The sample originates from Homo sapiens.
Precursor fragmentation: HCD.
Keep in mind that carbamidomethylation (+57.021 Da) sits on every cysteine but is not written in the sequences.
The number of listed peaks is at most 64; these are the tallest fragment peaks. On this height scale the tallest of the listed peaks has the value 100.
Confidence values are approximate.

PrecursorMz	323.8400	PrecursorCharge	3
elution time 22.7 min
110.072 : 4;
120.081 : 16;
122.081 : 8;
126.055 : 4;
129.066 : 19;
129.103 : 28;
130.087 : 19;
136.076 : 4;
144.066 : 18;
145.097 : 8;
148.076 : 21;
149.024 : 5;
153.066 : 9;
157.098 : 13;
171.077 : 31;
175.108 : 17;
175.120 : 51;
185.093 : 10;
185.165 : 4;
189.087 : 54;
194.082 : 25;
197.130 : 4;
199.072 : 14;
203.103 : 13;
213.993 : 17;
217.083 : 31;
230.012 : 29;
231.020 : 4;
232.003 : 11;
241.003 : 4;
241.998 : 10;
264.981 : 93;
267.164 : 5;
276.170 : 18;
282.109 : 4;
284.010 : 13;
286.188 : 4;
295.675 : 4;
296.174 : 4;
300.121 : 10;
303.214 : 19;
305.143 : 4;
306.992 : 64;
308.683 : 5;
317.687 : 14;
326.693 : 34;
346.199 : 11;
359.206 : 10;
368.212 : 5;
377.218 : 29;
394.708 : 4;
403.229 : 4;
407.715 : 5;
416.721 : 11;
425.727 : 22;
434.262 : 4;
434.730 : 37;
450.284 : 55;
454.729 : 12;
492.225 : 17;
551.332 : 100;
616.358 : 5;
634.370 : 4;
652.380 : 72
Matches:
1) TDTTTFKR (confident, 99%)
PTMs: none; Calculated mass: 968.4927 Da; Error: +5.6 ppm; Backbone bonds with an ion: 7 of 7; Source protein: Renin (REN, P00797)
Matched peaks: 120.081 = immonium F, 175.108 = internal-TT-CO, 175.120 = y1, 185.093 = internal-TT-H2O, 189.087 = a2, 199.072 = b2-H2O, 203.103 = internal-TT, 217.083 = b2, 267.164 = y4-H2O 2+, 276.170 = y4 2+, 286.188 = y2-NH3, 300.121 = b3-H2O, 303.214 = y2, 317.687 = y5-H2O 2+, 326.693 = y5 2+, 368.212 = y6-H2O 2+, 377.218 = y6 2+, 425.727 = y7-H2O 2+, 434.730 = y7 2+, 450.284 = y3, 551.332 = y4, 634.370 = y5-H2O, 652.380 = y5